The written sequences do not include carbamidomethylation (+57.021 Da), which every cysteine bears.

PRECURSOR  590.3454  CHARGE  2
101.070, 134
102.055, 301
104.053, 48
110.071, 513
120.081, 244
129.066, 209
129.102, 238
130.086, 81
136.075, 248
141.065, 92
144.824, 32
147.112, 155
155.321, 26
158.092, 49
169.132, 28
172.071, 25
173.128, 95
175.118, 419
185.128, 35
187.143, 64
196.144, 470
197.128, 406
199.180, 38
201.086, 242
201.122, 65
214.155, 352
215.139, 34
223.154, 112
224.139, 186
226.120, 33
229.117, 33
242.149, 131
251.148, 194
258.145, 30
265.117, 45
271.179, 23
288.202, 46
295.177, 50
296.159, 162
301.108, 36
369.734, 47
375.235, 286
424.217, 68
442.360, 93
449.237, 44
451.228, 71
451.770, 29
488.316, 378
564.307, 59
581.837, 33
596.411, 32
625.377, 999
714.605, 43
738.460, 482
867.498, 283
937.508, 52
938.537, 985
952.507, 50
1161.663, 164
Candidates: {"QLAELHLSIR": "confident"}
PTMs: none | Molecular formula: C52H90N16O15 | Error: -0.8 ppm | Matched intensity: 68% | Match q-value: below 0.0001 | Protein match: Aspartate--tRNA(Asp/Asn) ligase (aspS, A0AA87TEY6) | Order not shown by the fragments: Q1-L2
Fragment assignments:
625.377	y5
938.537	y8
110.071	H immonium
738.460	y6
175.118	y1
488.316	y4
214.155	a2
102.055	E immonium
375.235	y3
867.498	y7
201.086	AE internal
251.148	LH internal
224.139	b2-H2O
296.159	b3-NH3
101.070	a1
242.149	b2
223.154	LH-CO internal
173.128	LS-CO internal
451.228	AELH internal
424.217	b4-H2O
201.122	LS internal
295.177	b3-H2O
158.092	y1-NH3
369.734	y6++
288.202	y2
185.128	LA internal
581.837	prec-NH3++
271.179	y2-NH3

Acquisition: Conditions of this sample: material: cell pellet. Proteins were digested with trypsin. Acquisition was done on Q Exactive.